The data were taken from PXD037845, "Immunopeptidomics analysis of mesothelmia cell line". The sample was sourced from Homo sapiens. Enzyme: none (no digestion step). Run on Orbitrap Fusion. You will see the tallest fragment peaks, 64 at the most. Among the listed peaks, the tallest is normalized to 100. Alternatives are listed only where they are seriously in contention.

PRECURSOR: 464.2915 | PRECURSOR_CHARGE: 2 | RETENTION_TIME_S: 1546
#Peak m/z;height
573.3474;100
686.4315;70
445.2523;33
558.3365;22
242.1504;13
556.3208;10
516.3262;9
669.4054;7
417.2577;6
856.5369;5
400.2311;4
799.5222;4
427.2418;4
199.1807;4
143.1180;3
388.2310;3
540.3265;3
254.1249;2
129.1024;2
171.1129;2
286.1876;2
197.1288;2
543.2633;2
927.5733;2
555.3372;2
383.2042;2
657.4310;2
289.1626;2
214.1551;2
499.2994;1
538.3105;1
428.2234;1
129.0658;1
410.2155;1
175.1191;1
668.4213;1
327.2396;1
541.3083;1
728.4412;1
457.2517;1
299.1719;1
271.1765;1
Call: AGIIGVNRK [99%]
PTMs: none
Monoisotopic mass: 926.5661 Da
Explained intensity: 73%
Bond coverage: 6 of 8
Protein: Clathrin heavy chain 1 (CLTC, Q00610)
Measured neutral mass: 926.568 Da
Order not fixed by the main ion series: N7-K9
Ions assigned: 129.0658: b2; 129.1024: y1-H2O; 143.1180: internal GI-CO; 171.1129: internal GI; 214.1551: a3; 242.1504: b3; 286.1876: y2-NH3; 400.2311: y3-NH3; 417.2577: y3; 427.2418: internal GVNR; 499.2994: y4-NH3; 516.3262: y4; 556.3208: y5-NH3; 573.3474: y5; 669.4054: y6-NH3; 686.4315: y6; 799.5222: y7; 856.5369: y8; 927.5733: p